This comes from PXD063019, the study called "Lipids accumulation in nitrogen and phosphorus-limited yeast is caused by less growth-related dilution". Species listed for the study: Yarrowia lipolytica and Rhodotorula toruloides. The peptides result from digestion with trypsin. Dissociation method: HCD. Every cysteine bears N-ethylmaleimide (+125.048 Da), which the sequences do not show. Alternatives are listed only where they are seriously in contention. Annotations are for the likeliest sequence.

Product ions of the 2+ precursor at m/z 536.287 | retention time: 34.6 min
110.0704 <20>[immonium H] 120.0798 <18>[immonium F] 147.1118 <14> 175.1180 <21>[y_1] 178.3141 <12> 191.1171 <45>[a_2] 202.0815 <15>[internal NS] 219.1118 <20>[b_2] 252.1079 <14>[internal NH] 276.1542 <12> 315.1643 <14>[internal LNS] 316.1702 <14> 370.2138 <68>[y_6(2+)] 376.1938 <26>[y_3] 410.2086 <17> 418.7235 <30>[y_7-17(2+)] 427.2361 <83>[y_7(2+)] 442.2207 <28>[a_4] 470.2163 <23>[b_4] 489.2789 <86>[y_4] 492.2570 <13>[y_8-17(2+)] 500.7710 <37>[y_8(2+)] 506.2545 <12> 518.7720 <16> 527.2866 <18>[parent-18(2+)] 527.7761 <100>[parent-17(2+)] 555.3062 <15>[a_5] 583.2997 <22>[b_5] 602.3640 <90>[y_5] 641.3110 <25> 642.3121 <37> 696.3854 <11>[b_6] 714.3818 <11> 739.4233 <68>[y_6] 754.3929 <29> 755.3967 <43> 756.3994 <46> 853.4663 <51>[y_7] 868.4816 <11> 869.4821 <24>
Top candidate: AFNHLLNSR
How sure: 99%
Mods: none; Calculated mass: 1070.5621 Da; Intensity explained: 74%; Bonds covered: 7 of 8; Measured neutral mass: 1070.559 Da